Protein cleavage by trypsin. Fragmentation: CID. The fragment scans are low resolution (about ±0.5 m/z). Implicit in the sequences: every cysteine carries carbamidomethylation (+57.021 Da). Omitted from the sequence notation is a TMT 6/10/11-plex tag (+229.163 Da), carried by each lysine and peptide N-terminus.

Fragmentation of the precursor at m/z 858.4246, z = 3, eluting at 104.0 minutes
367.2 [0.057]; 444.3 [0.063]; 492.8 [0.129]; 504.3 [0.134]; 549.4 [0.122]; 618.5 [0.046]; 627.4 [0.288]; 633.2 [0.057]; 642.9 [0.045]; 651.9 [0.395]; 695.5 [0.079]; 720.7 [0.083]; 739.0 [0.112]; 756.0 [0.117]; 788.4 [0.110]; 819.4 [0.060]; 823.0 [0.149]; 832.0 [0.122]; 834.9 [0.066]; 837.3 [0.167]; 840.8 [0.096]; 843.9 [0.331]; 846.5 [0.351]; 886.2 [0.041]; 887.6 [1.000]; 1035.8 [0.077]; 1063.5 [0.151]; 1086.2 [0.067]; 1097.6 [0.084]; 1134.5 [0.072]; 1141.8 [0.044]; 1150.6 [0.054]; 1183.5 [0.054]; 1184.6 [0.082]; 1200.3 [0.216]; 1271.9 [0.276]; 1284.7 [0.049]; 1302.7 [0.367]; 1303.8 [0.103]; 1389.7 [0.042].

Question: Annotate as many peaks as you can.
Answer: 504.3 -> y4 | 633.2 -> y5 +E | 819.4 -> y7 +DA | 1063.5 -> y9 +DE | 1134.5 -> y10 +A | 1302.7 -> y12 +PA | 651.9 -> y12 2+ | 1389.7 -> y13 +S | 695.5 -> y13 2+ | 739.0 -> y14 2+ +S | 843.9 -> y16 2+ +PL | 788.4 -> b5 | 887.6 -> b6 +V | 444.3 -> b6 2+ | 492.8 -> b7 2+ +P | 1097.6 -> b8 +L | 549.4 -> b8 2+ | 1184.6 -> b9 +S | 1271.9 -> b10 +S | 720.7 -> b12 2+ +PA | 756.0 -> b13 2+ +A | 1086.2 -> b19 2+ | 1150.6 -> b20 2+ +E | 1200.3 -> b21 2+ +V | 1284.7 -> y12-H2O | 642.9 -> y12-H2O 2+ | 834.9 -> y16-H2O 2+ | 1141.8 -> b20-H2O 2+ | 1303.8 -> y12 isotope

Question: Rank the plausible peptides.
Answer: LCGVEVPLSSPAADEDAETEVR, firm, 99%

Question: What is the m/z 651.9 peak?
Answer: Peak m/z 651.9 -> y12 2+: the last 12 residues (PAADEDAETEVR), charge 2+.

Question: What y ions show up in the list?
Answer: y4, y5, y7, y9, y10, y12, y13, y14 and y16.